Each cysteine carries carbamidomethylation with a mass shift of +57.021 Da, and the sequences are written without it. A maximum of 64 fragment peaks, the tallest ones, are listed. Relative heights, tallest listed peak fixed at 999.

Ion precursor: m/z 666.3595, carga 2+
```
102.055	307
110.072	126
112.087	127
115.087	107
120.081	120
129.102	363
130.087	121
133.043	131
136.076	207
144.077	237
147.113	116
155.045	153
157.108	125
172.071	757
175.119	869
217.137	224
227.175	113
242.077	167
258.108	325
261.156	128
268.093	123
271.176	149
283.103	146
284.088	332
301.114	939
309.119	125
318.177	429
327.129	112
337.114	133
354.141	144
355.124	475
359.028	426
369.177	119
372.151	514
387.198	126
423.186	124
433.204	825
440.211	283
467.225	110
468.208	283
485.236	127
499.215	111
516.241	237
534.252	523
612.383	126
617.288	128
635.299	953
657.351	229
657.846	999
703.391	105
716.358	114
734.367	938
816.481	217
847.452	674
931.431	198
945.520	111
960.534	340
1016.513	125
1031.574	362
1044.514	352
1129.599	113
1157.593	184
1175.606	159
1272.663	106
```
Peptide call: RTEEIACALIR
Conf.: 99%
Modified residues: only the fixed ones; Formula: C55H98N18O18S; Calculated mass: 1330.7027 Da; Intensity explained: 27%; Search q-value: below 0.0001; From protein: Alanine--tRNA ligase (AARS, A0A8C4ETP0); Location: 687-697; Protein's organism: Dicentrarchus labrax
Interpreted peaks:
- 102.055: Imm-E
- 112.087: Imm-R-NH3
- 133.043: Imm-C(cam)
- 157.108: y(1)-H2O
- 175.119: y(1)
- 271.176: y(2)-NH3
- 387.198: b(3)
- 499.215: b(4)-NH3
- 516.241: b(4)
- 657.351: prec-H2O++
- 657.846: prec-NH3++
- 703.391: y(6)
- 816.481: y(7)
- 931.431: b(8)
- 945.520: y(8)
- 1016.513: a(9)
- 1044.514: b(9)
- 1129.599: a(10)
- 1157.593: b(10)
- 1175.606: y(10)

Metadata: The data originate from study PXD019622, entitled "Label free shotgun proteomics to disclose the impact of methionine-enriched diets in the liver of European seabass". The sample was prepared from Dicentrarchus labrax. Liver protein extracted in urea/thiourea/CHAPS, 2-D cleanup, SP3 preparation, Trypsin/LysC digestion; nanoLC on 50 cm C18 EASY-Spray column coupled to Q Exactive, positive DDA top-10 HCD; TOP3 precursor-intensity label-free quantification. Sample conditions: material: liver; time: 85 days of feeding. Proteins were subjected to digestion with trypsin. Mass spectrometer: Q Exactive.